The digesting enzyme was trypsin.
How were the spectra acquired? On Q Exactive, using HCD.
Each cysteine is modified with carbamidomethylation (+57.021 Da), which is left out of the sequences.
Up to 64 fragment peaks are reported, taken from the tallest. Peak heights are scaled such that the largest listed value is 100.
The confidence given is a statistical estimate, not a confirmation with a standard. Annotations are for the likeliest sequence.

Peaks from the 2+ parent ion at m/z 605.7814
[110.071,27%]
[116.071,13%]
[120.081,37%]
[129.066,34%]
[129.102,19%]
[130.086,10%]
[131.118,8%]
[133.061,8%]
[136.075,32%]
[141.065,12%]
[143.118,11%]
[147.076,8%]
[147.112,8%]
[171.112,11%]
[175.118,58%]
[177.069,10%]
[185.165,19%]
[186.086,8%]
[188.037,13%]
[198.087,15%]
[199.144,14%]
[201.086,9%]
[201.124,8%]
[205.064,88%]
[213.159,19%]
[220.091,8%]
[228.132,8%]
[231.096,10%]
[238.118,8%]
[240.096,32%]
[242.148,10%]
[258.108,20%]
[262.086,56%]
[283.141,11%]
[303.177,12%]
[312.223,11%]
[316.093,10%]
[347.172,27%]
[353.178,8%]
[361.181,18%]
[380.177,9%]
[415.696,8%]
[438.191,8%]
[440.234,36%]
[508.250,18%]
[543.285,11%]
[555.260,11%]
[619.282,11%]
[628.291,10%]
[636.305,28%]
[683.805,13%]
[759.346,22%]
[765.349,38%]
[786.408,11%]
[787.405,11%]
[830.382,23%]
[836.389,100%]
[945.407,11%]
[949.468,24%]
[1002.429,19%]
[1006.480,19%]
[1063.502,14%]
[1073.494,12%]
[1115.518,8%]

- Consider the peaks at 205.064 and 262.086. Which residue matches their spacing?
  The two peaks differ by 57.022; this matches glycine (G), residue mass 57.021.

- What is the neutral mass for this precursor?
  Multiplying (m/z − 1.00728) by 2 gives a neutral mass of 1209.548 Da.

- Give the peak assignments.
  {"y1": 175.118, "y3": 361.181, "y4": 508.250, "y5": 636.305, "y6": 765.349, "y7": 836.389, "y8": 949.468, "y9": 1006.480, "y10": 1063.502, "b2": 205.064, "b3": 262.086, "y5-NH3": 619.282, "b2-CH4SO": 141.065, "b3-CH4SO": 198.087, "a2": 177.069, "internal GI-CO": 143.118, "internal GI": 171.112, "internal AE": 201.086, "internal GGI": 228.132, "internal EQ-H2O": 240.096, "internal GIA": 242.148, "internal EQ": 258.108, "internal QFA": 347.172, "imm(F)": 120.081}

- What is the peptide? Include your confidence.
  M(ox)GGIAEQFADR (confident, 99%)

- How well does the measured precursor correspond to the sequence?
  With a calculated m/z of 605.7797, the error comes to +2.8 ppm.